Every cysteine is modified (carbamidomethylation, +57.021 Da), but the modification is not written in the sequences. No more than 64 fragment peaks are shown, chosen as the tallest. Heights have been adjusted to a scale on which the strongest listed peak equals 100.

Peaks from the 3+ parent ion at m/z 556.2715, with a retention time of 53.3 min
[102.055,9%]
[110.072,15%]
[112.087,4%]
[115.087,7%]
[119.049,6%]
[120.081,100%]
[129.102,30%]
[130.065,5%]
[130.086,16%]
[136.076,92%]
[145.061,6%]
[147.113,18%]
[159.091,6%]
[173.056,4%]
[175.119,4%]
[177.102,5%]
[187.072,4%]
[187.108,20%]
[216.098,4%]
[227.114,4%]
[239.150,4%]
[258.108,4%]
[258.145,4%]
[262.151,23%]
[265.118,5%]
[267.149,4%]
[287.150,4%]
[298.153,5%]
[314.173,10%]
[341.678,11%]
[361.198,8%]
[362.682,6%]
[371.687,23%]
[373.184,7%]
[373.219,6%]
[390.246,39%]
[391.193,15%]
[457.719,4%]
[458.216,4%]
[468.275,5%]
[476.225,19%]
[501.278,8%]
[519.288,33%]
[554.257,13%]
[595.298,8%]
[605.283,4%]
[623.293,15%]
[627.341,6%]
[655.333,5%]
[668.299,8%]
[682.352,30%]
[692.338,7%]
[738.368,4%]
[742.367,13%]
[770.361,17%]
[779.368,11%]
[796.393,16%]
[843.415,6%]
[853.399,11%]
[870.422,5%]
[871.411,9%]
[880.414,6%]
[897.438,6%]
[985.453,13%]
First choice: DGFRFFTNYESRK
ID confidence: 99%
Modified residues: none
Calculated monoisotopic mass: 1665.7900 Da
Precursor error: +1.6 ppm
From protein: Pyridoxine-5'-phosphate oxidase (Pnpo, Q91XF0)
Precursor neutral mass: 1665.793 Da
Residues the ladder does not order: D1-G2, F3-R4, S11-R12
Peak identities:
[102.055,9%] [immonium E]
[110.072,15%] [none]
[112.087,4%] [immonium R-17]
[115.087,7%] [none]
[119.049,6%] [none]
[120.081,100%] [immonium F]
[129.102,30%] [y1-18]
[130.065,5%] [none]
[130.086,16%] [y1-17]
[136.076,92%] [immonium Y]
[145.061,6%] [a2]
[147.113,18%] [y1]
[159.091,6%] [none]
[173.056,4%] [b2]
[175.119,4%] [none]
[177.102,5%] [none]
[187.072,4%] [none]
[187.108,20%] [none]
[216.098,4%] [int TN]
[227.114,4%] [none]
[239.150,4%] [none]
[258.108,4%] [none]
[258.145,4%] [none]
[262.151,23%] [none]
[265.118,5%] [none]
[267.149,4%] [none]
[287.150,4%] [none]
[298.153,5%] [none]
[314.173,10%] [none]
[341.678,11%] [y5^2]
[361.198,8%] [int GFR]
[362.682,6%] [none]
[371.687,23%] [none]
[373.184,7%] [int ESR]
[373.219,6%] [y3-17]
[390.246,39%] [y3]
[391.193,15%] [none]
[457.719,4%] [none]
[458.216,4%] [b4-18]
[468.275,5%] [none]
[476.225,19%] [b4]
[501.278,8%] [y4-18]
[519.288,33%] [y4]
[554.257,13%] [none]
[595.298,8%] [a5]
[605.283,4%] [b5-18]
[623.293,15%] [b5]
[627.341,6%] [none]
[655.333,5%] [none]
[668.299,8%] [none]
[682.352,30%] [y5]
[692.338,7%] [none]
[738.368,4%] [none]
[742.367,13%] [a6]
[770.361,17%] [b6]
[779.368,11%] [y6-17]
[796.393,16%] [y6]
[843.415,6%] [a7]
[853.399,11%] [b7-18]
[870.422,5%] [none]
[871.411,9%] [b7]
[880.414,6%] [y7-17]
[897.438,6%] [y7]
[985.453,13%] [b8]

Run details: Species of origin: Mus musculus. Conditions of this sample: fraction: SAX fraction pH 3. Digestion of the proteins employed trypsin. The technique used to fragment the peptides was HCD.